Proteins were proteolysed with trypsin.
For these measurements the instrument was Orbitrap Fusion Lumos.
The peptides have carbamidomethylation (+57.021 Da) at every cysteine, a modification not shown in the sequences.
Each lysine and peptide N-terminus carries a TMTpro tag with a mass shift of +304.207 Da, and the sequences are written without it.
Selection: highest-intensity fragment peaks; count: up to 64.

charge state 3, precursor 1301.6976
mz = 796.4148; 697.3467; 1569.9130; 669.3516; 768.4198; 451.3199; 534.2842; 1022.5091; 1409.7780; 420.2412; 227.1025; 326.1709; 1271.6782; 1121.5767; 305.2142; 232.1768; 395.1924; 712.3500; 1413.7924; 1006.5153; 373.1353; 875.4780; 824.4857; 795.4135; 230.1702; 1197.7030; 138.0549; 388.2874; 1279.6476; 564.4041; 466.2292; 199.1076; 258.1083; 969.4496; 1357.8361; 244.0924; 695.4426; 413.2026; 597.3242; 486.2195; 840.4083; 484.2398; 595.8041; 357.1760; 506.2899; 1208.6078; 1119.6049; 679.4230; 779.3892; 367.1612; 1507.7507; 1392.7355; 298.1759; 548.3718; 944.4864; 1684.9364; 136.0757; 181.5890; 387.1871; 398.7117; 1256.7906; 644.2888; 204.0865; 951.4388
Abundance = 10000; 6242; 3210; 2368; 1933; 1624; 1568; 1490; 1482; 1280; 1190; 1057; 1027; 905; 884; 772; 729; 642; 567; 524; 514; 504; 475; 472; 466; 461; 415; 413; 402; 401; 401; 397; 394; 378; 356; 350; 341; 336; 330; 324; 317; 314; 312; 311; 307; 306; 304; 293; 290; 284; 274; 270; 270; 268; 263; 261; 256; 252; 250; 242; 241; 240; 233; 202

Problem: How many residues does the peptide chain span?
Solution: Length: 26 residues.

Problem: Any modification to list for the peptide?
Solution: No, nothing to report.

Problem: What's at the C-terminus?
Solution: K, that is, lysine.

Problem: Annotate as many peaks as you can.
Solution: b4 796.41; b3 697.35; y8 1569.91; a3 669.35; a4 768.42; y1 451.32; b2 534.28; b6 1022.51; b1 420.24; internal PE 227.10; internal VPE 326.17; b7 1121.58; cleaved tag 305.21; internal PDTKEM 1006.52; internal DQE 373.14; internal PDTKE 875.48; y4 824.49; b9 1279.65; y2 564.40; internal PE-28 199.11; internal QE 258.11; y6 1357.84; internal DQ 244.09; y3 695.44; internal PEVS 413.20; internal PEVSAL 597.32; internal LDQE 486.22; internal PEVSA 484.24; internal LDQ 357.18; a2 506.29; b8 1208.61; y6(2+) 679.42; b4-17 779.39; b11 1507.75; b10 1392.74; y9 1684.94; imm Y 136.08; internal EVSA 387.19; y5 1256.79

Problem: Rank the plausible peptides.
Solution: DNYVPEVSALDQEIIEVDPDTKEMLK (99%)

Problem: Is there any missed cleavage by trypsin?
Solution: Uncut after K22; total 1.

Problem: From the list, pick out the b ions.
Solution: b1, b2, b3, b4, b6, b7, b8, b9, b10 and b11.

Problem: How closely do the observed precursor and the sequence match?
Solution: A theoretical m/z of 1301.6970 puts the error at +0.4 ppm.